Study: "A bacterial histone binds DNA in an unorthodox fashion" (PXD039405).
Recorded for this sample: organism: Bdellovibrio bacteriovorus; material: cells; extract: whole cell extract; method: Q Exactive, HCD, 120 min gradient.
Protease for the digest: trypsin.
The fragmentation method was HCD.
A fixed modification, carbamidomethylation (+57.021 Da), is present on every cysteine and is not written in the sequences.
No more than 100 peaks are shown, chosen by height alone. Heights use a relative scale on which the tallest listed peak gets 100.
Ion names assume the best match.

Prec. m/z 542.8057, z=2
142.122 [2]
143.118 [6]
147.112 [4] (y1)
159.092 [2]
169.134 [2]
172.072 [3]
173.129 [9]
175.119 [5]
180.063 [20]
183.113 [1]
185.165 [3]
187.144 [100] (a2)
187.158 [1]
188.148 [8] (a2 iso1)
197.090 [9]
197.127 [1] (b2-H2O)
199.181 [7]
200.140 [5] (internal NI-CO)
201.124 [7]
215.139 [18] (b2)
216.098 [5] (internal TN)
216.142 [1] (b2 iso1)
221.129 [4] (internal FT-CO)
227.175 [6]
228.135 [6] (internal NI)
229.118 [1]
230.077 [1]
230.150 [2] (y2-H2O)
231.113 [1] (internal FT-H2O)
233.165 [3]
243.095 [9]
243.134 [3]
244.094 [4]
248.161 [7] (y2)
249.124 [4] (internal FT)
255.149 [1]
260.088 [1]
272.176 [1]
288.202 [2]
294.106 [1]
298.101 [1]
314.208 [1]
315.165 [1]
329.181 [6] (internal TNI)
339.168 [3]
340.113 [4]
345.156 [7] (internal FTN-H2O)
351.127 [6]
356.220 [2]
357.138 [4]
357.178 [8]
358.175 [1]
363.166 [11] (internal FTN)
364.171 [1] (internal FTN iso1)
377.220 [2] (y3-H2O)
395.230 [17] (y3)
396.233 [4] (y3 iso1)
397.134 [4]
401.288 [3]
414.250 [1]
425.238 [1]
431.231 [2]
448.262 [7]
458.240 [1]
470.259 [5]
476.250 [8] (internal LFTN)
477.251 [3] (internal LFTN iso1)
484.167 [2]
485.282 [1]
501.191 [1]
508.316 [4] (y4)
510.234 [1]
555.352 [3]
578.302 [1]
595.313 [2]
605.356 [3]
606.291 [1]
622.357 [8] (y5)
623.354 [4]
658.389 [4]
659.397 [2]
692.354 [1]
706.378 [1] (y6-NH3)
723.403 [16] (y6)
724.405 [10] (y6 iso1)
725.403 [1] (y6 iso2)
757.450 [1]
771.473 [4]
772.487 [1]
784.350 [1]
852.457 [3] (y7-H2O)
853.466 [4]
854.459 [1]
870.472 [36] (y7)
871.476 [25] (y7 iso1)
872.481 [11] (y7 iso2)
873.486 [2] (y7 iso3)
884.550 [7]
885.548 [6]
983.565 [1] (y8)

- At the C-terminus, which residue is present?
  Lysine, written K.

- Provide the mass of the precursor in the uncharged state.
  The neutral mass is 1083.597 Da, from (m/z − 1.00728) × 2.

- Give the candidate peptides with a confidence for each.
  #1 TLFTNIFTK | very high

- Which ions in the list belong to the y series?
  y1, y2, y3, y4, y5, y6, y7 and y8.